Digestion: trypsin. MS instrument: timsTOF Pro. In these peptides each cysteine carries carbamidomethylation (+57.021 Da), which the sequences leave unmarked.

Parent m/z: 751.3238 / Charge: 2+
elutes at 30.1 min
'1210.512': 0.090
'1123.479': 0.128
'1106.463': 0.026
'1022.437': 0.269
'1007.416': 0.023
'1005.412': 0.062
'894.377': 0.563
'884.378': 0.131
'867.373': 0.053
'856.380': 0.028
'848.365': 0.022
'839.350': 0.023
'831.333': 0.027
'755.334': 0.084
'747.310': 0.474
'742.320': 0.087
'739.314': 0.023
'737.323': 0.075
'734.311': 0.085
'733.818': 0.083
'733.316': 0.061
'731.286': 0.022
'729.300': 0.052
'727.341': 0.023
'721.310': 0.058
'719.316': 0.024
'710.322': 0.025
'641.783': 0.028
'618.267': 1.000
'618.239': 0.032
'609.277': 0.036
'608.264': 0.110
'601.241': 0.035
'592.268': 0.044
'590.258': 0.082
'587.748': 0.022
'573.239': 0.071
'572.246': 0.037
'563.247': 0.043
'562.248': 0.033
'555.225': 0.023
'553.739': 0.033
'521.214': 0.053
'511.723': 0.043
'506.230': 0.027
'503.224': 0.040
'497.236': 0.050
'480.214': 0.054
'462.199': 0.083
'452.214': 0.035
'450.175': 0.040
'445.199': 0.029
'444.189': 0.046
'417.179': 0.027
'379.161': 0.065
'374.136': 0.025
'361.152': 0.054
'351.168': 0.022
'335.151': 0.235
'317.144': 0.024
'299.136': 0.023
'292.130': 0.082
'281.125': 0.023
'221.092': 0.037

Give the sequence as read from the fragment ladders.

The precursor m/z of 751.3238 at charge 2+ translates to a neutral mass of 1500.633 Da.

y fragments, read from the C-terminus, starting with one water and one proton (19.018):
y2 335.151: +316.133 = a gap, perhaps C(+57.02) + R
y3 450.175: +115.024 = D
y4 521.214: +71.039 = A
y5 618.267: +97.053 = P
y6 747.310: +129.043 = E
y7 894.377: +147.067 = F
y8 1022.437: +128.060 = Q
y9 1123.479: +101.042 = T
y10 1210.512: +87.033 = S
Whole peptide (MH+) minus the last y ion: 291.13 = a gap, perhaps Q + Y

Start at 1.007 (a proton) and follow the b series from the N-terminus:
b2 221.092: +220.085 = a gap, perhaps G + Y
b3 292.130: +71.038 = A
b4 379.161: +87.031 = S
b5 480.214: +101.053 = T
b6 608.264: +128.050 = Q
b7 755.334: +147.070 = F
b8 884.378: +129.044 = E

Reading, N- to C-terminus: <gap 220.085>ASTQFEPAD<gap 316.133> (unresolved stretches are given as masses).

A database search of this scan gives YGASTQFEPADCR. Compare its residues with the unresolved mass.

Gap 220.085 -> YG (220.085)
Gap 316.133 -> C(cam)R (316.132)
Calculated mass 1500.630 Da; observed 1500.633 Da.

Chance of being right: 0.99
Marked peaks:
221.092,b2
292.130,b3
299.136,internal-STQ-H2O
317.144,internal-STQ
335.151,y2
351.168,a4
361.152,b4-H2O
379.161,b4
450.175,y3
452.214,a5
462.199,b5-H2O
480.214,b5
511.723,y8(2+)
521.214,y4
553.739,y9-NH3(2+)
562.248,y9(2+)
590.258,b6-H2O
601.241,y5-NH3
608.264,b6
618.267,y5
727.341,a7
729.300,y6-H2O
737.323,b7-H2O
742.320,parent-H2O(2+)
747.310,y6
755.334,b7
856.380,a8
884.378,b8
894.377,y7
1005.412,y8-NH3
1022.437,y8
1106.463,y9-NH3
1123.479,y9
1210.512,y10